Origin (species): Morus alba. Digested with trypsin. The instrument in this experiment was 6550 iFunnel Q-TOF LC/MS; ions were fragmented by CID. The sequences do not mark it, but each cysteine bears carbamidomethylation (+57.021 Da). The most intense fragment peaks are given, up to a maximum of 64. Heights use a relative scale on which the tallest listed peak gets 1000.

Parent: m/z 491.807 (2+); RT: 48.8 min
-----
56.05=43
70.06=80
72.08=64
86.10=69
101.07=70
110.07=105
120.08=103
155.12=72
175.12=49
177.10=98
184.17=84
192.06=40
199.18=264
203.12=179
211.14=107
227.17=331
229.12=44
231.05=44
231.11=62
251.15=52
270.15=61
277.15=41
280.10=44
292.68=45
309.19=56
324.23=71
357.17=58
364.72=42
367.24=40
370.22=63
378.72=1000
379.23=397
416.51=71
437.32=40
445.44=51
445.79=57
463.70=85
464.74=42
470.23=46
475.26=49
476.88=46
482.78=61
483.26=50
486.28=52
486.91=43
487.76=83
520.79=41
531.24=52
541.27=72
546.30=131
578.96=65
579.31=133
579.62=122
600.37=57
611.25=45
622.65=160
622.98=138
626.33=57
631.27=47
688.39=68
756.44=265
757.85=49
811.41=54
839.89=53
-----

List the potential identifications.
LLPIANVSR [very high, 98%]

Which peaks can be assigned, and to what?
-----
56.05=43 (unknown)
70.06=80 (imm P)
72.08=64 (imm V)
86.10=69 (imm L/I)
101.07=70 (unknown)
110.07=105 (unknown)
120.08=103 (unknown)
155.12=72 (unknown)
175.12=49 (y1+)
177.10=98 (unknown)
184.17=84 (unknown)
192.06=40 (unknown)
199.18=264 (a2+)
203.12=179 (unknown)
211.14=107 (unknown)
227.17=331 (b2+)
229.12=44 (unknown)
231.05=44 (unknown)
231.11=62 (unknown)
251.15=52 (unknown)
270.15=61 (unknown)
277.15=41 (unknown)
280.10=44 (unknown)
292.68=45 (unknown)
309.19=56 (unknown)
324.23=71 (b3+)
357.17=58 (unknown)
364.72=42 (unknown)
367.24=40 (unknown)
370.22=63 (unknown)
378.72=1000 (y7++)
379.23=397 (unknown)
416.51=71 (unknown)
437.32=40 (b4+)
445.44=51 (unknown)
445.79=57 (unknown)
463.70=85 (unknown)
464.74=42 (unknown)
470.23=46 (unknown)
475.26=49 (y4+)
476.88=46 (unknown)
482.78=61 (unknown)
483.26=50 (unknown)
486.28=52 (unknown)
486.91=43 (unknown)
487.76=83 (unknown)
520.79=41 (unknown)
531.24=52 (unknown)
541.27=72 (unknown)
546.30=131 (y5+)
578.96=65 (unknown)
579.31=133 (unknown)
579.62=122 (unknown)
600.37=57 (unknown)
611.25=45 (unknown)
622.65=160 (unknown)
622.98=138 (unknown)
626.33=57 (unknown)
631.27=47 (unknown)
688.39=68 (unknown)
756.44=265 (y7+)
757.85=49 (unknown)
811.41=54 (unknown)
839.89=53 (unknown)
-----

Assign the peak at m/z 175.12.
m/z 175.12: y1+, the last residue (R), charge 1+.

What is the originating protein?
Nuclear transcription factor Y subunit B-3 (L484_020080, W9RLN5, Morus notabilis), residues 37 to 45 (not unique: other genes encoding it, 1).